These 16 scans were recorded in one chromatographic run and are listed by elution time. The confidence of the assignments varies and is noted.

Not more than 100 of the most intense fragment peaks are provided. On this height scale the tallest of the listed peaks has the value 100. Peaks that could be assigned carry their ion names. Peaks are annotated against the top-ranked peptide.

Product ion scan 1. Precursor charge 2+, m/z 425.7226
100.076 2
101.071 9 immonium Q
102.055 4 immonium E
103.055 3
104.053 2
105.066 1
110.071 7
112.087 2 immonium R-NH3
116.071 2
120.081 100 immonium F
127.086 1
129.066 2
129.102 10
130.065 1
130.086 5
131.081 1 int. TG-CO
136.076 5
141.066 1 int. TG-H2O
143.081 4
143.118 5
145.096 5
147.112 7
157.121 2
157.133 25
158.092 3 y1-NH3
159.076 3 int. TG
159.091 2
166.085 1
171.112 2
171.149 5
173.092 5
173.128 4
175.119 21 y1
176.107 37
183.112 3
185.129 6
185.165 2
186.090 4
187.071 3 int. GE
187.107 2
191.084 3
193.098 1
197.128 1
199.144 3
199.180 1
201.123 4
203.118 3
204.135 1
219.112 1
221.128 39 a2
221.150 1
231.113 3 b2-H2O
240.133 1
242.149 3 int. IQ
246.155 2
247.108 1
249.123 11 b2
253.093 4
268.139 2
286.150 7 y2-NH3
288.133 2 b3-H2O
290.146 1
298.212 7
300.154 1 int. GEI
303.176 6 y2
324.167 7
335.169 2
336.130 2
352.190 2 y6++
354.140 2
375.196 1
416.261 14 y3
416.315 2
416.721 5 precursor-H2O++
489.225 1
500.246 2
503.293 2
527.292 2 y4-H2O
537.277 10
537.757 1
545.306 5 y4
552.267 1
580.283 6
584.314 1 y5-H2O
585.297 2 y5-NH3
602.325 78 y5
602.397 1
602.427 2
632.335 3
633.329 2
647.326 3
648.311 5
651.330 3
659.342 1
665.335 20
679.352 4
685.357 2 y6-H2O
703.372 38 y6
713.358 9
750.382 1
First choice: FTGEIQR (0.95)
Calculated monoisotopic mass: 849.4345 Da; Bond coverage: 6 of 6; Neutral mass: 849.431 Da

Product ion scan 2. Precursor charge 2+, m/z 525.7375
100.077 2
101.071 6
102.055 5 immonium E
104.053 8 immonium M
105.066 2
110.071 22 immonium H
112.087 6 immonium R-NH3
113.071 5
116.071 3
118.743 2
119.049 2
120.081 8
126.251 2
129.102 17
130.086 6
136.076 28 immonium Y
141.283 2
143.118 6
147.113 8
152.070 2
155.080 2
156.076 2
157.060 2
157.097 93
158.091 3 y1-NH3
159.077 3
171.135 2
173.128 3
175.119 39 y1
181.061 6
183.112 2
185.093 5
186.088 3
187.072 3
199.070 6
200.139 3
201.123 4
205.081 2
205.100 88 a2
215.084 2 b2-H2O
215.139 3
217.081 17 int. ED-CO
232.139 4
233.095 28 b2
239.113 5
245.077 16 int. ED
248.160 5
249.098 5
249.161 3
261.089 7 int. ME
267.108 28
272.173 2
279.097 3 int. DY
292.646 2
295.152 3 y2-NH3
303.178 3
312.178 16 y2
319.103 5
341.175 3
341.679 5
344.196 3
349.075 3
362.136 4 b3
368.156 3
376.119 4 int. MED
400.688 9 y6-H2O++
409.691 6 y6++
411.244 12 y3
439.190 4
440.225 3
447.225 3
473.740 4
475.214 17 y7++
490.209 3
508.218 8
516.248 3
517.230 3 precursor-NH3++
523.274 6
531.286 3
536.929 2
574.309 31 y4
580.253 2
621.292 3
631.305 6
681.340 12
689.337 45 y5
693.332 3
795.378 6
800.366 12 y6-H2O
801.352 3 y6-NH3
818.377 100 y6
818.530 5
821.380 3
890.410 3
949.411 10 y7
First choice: TMEDYVHR (0.99)
Calculated monoisotopic mass: 1049.4600 Da; Bond coverage: 7 of 7; Neutral mass: 1049.460 Da

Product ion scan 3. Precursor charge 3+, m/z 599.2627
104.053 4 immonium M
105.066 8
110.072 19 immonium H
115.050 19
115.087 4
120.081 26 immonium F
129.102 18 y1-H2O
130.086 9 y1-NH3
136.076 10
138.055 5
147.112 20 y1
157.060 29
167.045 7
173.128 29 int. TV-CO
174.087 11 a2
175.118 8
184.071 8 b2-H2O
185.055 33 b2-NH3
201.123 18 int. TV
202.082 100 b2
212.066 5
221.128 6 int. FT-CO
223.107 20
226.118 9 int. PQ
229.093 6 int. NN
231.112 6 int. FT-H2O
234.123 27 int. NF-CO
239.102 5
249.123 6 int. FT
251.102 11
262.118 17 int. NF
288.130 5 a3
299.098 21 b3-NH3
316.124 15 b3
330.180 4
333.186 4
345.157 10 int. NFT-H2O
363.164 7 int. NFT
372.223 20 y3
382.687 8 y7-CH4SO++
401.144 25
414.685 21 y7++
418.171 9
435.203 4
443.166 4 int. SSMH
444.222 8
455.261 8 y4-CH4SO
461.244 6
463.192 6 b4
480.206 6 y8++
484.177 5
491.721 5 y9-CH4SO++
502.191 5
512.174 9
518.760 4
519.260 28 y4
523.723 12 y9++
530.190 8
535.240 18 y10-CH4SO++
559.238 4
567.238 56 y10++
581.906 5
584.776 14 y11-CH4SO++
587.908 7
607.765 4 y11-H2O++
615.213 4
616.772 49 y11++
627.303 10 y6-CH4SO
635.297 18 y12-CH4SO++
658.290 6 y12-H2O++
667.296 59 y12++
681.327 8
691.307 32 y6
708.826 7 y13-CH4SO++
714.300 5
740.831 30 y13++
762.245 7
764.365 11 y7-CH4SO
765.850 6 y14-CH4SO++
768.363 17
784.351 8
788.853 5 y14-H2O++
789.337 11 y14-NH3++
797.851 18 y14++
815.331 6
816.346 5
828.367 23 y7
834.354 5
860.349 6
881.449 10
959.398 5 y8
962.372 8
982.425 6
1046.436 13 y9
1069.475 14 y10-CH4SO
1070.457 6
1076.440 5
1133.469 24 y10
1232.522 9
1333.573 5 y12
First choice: SNNFTVSSMHGDM[+15.9949]PQK (0.99)
Calculated monoisotopic mass: 1794.7665 Da; Bond coverage: 12 of 15; Neutral mass: 1794.766 Da

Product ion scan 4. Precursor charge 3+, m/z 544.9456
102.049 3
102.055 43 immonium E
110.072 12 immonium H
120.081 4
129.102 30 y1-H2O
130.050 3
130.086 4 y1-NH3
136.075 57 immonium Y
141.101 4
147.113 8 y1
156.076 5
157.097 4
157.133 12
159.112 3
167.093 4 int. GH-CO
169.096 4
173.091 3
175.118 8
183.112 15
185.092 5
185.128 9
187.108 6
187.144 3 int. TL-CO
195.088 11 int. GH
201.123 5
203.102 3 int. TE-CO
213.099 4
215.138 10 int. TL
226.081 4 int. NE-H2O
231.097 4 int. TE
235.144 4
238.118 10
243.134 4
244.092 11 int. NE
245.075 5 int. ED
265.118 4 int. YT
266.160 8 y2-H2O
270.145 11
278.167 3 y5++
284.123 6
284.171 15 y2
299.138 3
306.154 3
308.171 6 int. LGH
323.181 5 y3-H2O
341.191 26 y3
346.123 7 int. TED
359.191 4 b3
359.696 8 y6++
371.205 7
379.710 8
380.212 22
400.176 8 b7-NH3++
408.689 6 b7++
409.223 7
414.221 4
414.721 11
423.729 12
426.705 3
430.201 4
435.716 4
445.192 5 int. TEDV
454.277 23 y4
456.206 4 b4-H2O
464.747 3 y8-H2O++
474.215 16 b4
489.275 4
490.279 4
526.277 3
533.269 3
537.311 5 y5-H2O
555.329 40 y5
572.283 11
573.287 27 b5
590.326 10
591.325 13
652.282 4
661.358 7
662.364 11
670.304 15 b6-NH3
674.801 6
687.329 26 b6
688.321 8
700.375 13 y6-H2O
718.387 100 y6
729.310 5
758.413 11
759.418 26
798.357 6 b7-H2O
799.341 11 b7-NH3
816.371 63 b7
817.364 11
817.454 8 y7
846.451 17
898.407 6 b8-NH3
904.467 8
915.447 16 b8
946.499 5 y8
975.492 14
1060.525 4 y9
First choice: KTEDVNEVYTLGHK (0.99)
Calculated monoisotopic mass: 1631.8155 Da; Bond coverage: 11 of 13; Neutral mass: 1631.815 Da

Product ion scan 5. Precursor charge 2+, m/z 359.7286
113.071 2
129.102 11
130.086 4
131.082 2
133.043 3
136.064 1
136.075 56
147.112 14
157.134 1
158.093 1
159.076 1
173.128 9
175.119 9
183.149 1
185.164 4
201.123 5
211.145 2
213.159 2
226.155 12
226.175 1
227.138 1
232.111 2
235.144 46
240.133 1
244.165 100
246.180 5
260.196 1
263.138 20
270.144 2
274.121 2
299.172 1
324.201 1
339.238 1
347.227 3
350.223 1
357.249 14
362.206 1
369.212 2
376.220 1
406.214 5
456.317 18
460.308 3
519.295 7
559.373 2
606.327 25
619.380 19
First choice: no peptide assigned
Neutral mass: 717.443 Da

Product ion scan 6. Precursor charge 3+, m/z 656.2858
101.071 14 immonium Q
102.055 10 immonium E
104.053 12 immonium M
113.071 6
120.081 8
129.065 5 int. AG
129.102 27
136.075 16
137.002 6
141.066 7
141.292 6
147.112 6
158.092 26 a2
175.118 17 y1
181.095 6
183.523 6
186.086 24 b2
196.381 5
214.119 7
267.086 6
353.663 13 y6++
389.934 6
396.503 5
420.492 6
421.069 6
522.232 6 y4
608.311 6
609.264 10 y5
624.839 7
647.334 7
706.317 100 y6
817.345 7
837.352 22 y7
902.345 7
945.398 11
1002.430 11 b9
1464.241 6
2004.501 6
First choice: NAGIKDNC[+57.0215]EQMPSMSER (0.90)
Calculated monoisotopic mass: 1965.8343 Da; Bond coverage: 7 of 16; Neutral mass: 1965.836 Da

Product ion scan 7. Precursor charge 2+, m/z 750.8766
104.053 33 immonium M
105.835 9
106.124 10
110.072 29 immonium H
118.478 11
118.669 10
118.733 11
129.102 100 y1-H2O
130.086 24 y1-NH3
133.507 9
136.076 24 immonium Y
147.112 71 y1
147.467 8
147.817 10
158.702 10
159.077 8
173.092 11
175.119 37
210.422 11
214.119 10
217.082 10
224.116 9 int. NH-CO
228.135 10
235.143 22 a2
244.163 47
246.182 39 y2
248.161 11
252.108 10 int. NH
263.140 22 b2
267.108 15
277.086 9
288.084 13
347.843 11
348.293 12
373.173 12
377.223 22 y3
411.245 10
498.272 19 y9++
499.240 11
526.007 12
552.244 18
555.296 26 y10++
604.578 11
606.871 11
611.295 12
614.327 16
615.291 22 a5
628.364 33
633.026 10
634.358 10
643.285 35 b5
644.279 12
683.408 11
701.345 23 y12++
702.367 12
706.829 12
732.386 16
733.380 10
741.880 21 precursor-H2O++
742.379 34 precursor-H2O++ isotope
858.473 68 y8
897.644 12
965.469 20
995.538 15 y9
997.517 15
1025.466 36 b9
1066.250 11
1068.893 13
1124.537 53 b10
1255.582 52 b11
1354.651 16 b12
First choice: VYENHPEGVVMVK (0.99)
Calculated monoisotopic mass: 1499.7442 Da; Bond coverage: 9 of 12; Neutral mass: 1499.739 Da

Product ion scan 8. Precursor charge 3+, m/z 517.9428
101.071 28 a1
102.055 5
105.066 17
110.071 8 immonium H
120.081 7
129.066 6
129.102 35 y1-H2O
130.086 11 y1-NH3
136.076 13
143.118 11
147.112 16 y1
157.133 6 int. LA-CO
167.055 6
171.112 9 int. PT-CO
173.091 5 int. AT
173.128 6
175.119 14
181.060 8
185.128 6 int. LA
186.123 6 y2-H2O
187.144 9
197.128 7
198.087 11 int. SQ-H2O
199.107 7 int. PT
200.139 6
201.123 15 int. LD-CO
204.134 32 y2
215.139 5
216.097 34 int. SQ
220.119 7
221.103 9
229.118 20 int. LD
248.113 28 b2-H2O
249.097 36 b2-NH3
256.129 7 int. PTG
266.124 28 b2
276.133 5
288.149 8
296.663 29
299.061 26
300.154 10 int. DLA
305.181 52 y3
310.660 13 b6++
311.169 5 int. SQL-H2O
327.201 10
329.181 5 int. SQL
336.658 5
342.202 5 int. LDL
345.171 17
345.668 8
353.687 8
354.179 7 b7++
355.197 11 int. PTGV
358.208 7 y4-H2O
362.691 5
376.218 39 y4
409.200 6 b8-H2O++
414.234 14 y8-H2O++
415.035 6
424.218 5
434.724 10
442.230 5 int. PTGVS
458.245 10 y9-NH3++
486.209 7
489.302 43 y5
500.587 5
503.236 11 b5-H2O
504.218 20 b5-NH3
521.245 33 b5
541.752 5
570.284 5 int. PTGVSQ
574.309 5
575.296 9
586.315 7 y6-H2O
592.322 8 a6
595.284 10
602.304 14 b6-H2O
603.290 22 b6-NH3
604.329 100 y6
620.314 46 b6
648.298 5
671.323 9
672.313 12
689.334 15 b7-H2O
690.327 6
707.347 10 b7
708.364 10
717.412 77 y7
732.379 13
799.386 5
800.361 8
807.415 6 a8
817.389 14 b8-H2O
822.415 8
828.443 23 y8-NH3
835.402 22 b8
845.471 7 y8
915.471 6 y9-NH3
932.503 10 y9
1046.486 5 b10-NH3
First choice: QHPTGVSQLDLATGK (0.99)
Calculated monoisotopic mass: 1550.8053 Da; Bond coverage: 11 of 14; Neutral mass: 1550.807 Da

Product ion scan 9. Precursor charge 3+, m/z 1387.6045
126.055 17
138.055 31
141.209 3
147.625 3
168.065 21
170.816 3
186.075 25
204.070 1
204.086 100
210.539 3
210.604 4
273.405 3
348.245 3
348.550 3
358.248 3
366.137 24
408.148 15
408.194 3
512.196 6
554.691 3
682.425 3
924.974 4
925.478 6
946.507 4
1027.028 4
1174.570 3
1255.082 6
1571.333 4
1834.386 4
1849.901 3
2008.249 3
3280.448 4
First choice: not identified
Neutral mass: 4159.792 Da

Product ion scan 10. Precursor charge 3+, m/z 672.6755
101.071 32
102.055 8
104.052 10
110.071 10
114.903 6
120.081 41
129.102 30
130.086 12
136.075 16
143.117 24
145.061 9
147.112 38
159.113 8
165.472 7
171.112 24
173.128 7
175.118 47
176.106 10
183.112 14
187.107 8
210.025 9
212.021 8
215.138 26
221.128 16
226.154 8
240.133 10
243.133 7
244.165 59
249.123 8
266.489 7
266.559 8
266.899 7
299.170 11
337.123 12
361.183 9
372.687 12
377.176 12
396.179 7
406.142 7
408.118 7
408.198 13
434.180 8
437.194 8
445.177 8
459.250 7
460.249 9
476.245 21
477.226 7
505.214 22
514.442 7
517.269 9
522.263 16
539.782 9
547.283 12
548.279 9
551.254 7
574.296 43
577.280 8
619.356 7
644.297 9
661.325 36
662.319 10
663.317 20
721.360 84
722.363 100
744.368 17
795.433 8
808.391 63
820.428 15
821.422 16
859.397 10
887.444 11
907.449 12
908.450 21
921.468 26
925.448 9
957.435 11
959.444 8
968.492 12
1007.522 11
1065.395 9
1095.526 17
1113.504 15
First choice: unassigned
Neutral mass: 2015.005 Da

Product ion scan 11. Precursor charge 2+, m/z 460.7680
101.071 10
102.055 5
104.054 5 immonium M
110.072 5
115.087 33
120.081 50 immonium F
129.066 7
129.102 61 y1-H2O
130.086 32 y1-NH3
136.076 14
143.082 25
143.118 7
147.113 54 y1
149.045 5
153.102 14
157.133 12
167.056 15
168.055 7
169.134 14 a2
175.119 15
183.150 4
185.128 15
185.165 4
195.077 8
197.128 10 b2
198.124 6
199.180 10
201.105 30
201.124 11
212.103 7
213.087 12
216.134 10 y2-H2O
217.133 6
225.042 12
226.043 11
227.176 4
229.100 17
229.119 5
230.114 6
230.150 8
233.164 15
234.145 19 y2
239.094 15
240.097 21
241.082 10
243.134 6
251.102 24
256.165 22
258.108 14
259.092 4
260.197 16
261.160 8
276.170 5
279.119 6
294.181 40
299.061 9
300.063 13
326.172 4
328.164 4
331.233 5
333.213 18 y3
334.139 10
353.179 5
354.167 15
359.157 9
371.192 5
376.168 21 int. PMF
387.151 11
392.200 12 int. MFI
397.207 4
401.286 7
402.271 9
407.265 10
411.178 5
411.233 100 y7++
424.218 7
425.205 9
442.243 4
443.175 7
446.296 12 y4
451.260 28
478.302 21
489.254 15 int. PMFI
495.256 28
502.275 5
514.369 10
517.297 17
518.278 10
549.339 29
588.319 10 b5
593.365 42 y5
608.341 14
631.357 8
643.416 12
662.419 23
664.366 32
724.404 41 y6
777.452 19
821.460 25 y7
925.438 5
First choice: VPMFIVSK (0.99)
Calculated monoisotopic mass: 919.5201 Da; Bond coverage: 7 of 7; Neutral mass: 919.521 Da
Probable second peptide in the scan: QELAAIFK, 2+, precursor 460.27. Ions: b2 258.11, y2 294.18, b3 371.19, y3 407.27, y4 478.30, y5 549.34, y6 662.42

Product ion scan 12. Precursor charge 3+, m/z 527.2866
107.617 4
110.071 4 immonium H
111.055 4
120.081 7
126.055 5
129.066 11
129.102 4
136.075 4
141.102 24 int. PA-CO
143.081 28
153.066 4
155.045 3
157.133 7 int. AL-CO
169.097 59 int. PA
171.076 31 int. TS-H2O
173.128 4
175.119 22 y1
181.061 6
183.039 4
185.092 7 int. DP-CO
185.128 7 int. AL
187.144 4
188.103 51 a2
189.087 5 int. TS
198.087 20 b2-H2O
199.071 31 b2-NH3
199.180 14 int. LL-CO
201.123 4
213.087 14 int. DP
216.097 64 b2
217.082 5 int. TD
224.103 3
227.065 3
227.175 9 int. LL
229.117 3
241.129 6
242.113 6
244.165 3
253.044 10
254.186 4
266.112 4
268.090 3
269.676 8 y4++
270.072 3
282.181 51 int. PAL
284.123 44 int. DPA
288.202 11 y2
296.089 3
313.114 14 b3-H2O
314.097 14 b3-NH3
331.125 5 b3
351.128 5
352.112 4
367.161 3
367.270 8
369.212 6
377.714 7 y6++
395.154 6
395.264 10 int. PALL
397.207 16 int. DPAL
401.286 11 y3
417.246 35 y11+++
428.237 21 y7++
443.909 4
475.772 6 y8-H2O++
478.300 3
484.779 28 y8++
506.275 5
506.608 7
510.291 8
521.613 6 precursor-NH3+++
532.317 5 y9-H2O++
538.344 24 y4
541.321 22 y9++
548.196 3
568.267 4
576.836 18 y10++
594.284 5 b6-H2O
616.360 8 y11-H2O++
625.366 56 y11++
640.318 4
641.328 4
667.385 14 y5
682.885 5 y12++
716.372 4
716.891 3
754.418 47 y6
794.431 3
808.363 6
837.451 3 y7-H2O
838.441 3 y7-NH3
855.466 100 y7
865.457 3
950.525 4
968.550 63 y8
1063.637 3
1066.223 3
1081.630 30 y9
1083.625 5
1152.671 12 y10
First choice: NTDPALLTSEHILR (0.99)
Calculated monoisotopic mass: 1578.8366 Da; Bond coverage: 12 of 13; Neutral mass: 1578.838 Da

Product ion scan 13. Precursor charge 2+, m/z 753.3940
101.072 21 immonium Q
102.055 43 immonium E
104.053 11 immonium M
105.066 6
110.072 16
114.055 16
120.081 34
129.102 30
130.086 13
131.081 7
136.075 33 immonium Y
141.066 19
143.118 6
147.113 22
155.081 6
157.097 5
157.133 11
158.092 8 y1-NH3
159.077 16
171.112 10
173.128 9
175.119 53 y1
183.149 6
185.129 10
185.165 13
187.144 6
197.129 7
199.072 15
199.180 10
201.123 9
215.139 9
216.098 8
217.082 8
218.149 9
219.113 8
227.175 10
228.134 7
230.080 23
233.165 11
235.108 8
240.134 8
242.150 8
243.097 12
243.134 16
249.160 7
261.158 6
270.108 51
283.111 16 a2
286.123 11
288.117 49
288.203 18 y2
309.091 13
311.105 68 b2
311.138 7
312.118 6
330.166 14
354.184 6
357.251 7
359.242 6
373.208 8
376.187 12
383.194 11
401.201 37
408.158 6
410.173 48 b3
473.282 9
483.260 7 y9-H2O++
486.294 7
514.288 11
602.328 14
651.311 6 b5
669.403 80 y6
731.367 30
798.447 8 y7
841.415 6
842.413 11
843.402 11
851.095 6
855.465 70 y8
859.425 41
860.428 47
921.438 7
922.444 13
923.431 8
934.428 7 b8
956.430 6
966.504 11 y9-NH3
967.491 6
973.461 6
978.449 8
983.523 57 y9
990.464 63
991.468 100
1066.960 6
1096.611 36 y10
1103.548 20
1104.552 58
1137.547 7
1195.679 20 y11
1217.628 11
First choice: YM[+15.9949]VIQGEPGQVLR (0.99)
Calculated monoisotopic mass: 1504.7708 Da; Bond coverage: 9 of 12; Neutral mass: 1504.773 Da

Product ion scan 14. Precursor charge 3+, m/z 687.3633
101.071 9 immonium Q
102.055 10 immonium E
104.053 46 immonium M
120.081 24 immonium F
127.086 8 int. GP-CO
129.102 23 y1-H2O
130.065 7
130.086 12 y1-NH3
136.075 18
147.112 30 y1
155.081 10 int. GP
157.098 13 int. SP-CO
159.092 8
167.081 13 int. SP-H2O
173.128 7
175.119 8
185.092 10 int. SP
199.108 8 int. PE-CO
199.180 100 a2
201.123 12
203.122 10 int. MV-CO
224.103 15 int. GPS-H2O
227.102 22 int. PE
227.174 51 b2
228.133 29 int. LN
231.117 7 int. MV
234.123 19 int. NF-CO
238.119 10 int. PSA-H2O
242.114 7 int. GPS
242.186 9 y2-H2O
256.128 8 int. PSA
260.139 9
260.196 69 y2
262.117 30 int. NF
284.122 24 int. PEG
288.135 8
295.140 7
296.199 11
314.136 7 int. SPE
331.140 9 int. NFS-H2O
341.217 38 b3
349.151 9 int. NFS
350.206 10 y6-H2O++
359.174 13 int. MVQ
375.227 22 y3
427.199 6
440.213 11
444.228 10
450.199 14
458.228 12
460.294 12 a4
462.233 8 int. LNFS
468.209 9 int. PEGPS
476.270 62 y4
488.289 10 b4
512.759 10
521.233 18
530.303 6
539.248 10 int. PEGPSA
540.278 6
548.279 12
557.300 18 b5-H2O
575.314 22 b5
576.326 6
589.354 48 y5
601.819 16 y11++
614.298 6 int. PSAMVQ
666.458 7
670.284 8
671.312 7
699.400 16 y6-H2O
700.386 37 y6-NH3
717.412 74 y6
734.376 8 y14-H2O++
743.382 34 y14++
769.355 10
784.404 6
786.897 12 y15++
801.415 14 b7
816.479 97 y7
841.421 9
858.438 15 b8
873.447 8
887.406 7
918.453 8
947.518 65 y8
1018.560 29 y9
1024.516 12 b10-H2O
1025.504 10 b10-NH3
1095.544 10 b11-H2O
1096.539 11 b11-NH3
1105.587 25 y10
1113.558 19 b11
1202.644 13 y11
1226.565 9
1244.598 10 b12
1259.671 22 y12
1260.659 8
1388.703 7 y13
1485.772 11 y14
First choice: LLNFSPEGPSAMVQITDLK (0.99)
Calculated monoisotopic mass: 2059.0660 Da; Bond coverage: 17 of 18; Neutral mass: 2059.068 Da

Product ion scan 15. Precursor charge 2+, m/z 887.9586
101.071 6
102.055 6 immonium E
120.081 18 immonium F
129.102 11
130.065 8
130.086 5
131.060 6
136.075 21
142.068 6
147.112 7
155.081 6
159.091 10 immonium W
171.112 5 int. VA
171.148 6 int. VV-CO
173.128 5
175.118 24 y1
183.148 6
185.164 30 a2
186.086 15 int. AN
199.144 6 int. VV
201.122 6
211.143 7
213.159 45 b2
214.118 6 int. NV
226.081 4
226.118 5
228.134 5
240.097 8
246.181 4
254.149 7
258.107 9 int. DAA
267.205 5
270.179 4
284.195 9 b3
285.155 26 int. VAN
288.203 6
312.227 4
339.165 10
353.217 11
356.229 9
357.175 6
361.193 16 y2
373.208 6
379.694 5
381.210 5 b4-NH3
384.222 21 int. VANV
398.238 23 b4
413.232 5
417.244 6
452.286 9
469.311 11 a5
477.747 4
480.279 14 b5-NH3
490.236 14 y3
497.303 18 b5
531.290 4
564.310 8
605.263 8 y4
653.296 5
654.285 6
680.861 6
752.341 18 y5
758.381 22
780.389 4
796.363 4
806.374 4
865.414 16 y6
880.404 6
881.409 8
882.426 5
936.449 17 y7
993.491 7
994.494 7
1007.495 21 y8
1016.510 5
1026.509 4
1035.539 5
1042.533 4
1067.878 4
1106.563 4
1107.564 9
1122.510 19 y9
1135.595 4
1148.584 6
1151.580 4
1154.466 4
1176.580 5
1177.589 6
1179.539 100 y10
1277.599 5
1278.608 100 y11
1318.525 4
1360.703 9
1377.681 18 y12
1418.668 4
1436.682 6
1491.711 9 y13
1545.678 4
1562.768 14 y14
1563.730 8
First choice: IVANVVGDAALFDEWR (0.99)
Calculated monoisotopic mass: 1773.9050 Da; Bond coverage: 14 of 15; Neutral mass: 1773.903 Da

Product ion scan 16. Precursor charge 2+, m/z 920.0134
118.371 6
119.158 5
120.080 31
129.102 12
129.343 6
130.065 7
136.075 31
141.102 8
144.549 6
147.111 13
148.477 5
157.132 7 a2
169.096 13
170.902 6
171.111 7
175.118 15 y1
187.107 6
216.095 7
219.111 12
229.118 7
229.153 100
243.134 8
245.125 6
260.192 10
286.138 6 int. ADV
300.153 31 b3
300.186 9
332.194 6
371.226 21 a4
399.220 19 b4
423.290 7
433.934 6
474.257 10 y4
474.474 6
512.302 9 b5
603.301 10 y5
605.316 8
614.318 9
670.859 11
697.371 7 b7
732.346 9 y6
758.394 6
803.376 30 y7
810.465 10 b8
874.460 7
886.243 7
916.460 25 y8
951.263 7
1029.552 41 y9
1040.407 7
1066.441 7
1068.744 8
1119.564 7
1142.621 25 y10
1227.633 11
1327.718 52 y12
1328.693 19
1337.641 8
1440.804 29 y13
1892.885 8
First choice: IADVLGQLLLAEEGLER (0.99)
Calculated monoisotopic mass: 1838.0149 Da; Bond coverage: 11 of 16; Neutral mass: 1838.012 Da

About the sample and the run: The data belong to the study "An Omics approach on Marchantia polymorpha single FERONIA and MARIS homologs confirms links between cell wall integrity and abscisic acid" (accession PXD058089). Sample source (organism): Marchantia polymorpha. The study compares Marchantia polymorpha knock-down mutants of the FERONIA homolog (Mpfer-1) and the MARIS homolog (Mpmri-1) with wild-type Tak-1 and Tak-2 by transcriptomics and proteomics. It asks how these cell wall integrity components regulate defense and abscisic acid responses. Sample details: run type: fraction series; material: thallus with rhizoids; pooled conditions: Tak-1, Tak-2, Mpfer-1, Mpmri-1; extract: strong cation exchange fractionation; fraction: SCX fraction 7. Proteolytic enzyme: trypsin. Instrument: Q Exactive Plus (fragmentation by HCD).